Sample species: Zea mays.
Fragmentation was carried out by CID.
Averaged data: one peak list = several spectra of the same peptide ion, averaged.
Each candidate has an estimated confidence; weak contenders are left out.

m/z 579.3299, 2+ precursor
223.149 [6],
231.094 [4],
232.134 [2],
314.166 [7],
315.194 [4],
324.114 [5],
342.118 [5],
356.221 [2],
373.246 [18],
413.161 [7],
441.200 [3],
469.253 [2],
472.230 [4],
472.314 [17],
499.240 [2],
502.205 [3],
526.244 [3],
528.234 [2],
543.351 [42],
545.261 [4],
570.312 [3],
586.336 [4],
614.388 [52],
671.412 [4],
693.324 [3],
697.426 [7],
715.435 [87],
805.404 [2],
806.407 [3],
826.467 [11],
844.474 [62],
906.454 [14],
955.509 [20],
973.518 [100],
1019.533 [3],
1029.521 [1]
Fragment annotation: 373.246 [y3], 472.314 [y4], 543.351 [y5], 614.388 [y6], 715.435 [y7], 844.474 [y8], 973.518 [y9], 314.166 [b3], 356.221 [y3-NH3], 697.426 [y7-H2O], 826.467 [y8-H2O], 955.509 [y9-H2O], 526.244 [b5-H2O], 570.312 [precursor-H2O++], 231.094 [int ET]
Interpretation: AIEETAAVVVR (secure)
PTMs: none
Elemental formula: C50H88N14O17
Order not fixed by the main ion series: A1-I2, V9-R11